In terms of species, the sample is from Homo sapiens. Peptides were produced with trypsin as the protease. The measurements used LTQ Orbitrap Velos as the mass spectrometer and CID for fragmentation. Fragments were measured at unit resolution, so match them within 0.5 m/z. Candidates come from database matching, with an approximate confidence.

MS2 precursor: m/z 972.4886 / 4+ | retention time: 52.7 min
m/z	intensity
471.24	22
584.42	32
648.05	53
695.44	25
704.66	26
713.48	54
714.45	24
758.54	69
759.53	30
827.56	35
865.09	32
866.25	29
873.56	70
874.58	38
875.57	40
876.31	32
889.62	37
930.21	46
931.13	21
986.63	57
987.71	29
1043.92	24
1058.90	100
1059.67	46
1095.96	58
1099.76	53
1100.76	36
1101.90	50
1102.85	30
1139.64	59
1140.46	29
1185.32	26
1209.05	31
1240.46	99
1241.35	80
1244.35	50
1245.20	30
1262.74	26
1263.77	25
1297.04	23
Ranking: {"SFVHLEPMSHELPC(cam)GHTQ(deam)TVQAHYILN(deam)GGTLLGLK": "35%", "SFVHLEPMSHELPC(cam)GHTQTVQ(deam)AHYILN(deam)GGTLLGLK": "25%", "SFVHLEPMSHELPC(cam)GHTQTVQAHYILN(deam)GGTLLGLK with an M+1 precursor": "20%"}
Precursor neutral mass: 3885.925 Da
Assignments for the first candidate: b4 or b8++ (471.24), b5 (584.42), b11++ (648.05), b6-H2O (695.44), b12++ (704.66), b6 (713.48), b6 isotope (714.45), y8 (758.54), y8 isotope (759.53), y23+++ (827.56), y9 (873.56), y9 isotope (874.58), b16++ or b24+++ (930.21), y10 (986.63), y10 isotope (987.71), b27+++ (1043.92), y29+++ (1058.90), y11 (1099.76), y11 isotope (1100.76), y30+++ (1101.90), y31+++ (1139.64), b21++ (1209.05), y23++ (1240.46), y12 (1262.74), y12 isotope (1263.77), y24++ (1297.04)